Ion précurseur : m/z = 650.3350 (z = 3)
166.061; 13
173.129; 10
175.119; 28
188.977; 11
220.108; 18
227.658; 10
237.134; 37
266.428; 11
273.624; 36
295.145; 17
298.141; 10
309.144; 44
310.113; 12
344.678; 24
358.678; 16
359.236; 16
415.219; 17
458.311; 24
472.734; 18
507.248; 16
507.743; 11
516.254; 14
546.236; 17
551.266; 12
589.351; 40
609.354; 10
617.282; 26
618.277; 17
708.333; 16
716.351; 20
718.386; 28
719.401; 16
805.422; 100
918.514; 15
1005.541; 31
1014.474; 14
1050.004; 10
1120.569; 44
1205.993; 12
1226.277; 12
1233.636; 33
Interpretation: VHN[Deamidated]GHAVLDSISEMVALR - fairly high, 95%
Chemical formula: C83H137N25O27S
Share of listed intensity explained: 74%
Bond coverage: 13 of 17
Source protein: Peptidase M20 dimerisation domain-containing protein (Rmet_4890, Q1LDM4)
Position in protein: 97-114
Observed mass: 1947.983 Da
Stretches of unproven order: V1-H2, N3-H5, A16-L17
Annotated peaks: 805.422 y7, 309.144 b6(2+), 1120.569 y10, 589.351 y5, 237.134 b2, 273.624 b5(2+), 1233.636 y11, 1005.541 y9, 175.119 y1, 718.386 y6, 617.282 b6, 458.311 y4, 716.351 b7, 472.734 b9(2+), 546.236 b5, 415.219 b8(2+), 507.248 b10-H2O(2+), 358.678 b7(2+), 359.236 y3, 918.514 y8, 516.254 b10(2+), 1014.474 b10-NH3, 310.113 int HN[Deamidated]G, 507.743 b10-NH3(2+)

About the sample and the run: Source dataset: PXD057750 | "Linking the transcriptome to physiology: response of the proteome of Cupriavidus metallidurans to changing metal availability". Derived from Cupriavidus metallidurans CH34. Protein digestion was performed with trypsin. The measurements used Orbitrap Exploris 480 as the mass spectrometer and HCD for fragmentation.